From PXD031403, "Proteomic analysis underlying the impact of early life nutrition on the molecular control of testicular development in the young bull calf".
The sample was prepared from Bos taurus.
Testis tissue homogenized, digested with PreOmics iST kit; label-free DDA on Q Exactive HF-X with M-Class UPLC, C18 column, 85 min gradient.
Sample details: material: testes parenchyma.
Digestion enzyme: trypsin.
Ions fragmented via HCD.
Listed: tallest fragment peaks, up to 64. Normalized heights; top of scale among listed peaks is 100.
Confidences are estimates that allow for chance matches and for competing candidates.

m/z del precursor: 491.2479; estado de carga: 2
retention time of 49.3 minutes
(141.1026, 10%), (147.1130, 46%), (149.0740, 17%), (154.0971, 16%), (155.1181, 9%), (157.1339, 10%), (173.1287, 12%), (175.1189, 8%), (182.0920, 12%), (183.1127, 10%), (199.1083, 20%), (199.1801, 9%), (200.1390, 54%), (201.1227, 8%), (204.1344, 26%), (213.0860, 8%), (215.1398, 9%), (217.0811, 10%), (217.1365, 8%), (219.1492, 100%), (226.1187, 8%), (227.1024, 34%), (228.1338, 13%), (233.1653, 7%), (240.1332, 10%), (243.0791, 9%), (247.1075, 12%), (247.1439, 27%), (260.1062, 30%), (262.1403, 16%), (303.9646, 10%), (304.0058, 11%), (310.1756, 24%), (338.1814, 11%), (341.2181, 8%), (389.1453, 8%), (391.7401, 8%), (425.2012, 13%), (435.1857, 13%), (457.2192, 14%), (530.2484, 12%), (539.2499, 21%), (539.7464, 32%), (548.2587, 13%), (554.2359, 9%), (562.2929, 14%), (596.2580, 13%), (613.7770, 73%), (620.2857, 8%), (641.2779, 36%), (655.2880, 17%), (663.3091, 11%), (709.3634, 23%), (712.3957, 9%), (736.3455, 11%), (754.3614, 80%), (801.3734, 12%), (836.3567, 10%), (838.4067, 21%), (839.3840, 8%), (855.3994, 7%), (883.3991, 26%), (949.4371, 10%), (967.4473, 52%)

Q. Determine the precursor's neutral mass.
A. With 1.00728 as the proton mass, (m/z − 1.00728) × 2 = 980.481 Da.

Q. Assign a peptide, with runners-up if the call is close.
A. NLLSEYDK - 99%

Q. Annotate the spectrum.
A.
754.3614: y6
200.1390: a2
147.1130: y1
641.2779: y5
262.1403: y2
425.2012: y3
228.1338: b2
736.3455: y6-H2O
341.2181: b3
Probable second peptide in the scan: FVMQEEFSRDGK, charge 3, m/z 491.57; its peaks: y2 204.1344, b2 247.1439, y5 562.2929, y6 709.3634, y7 838.4067, y8 967.4473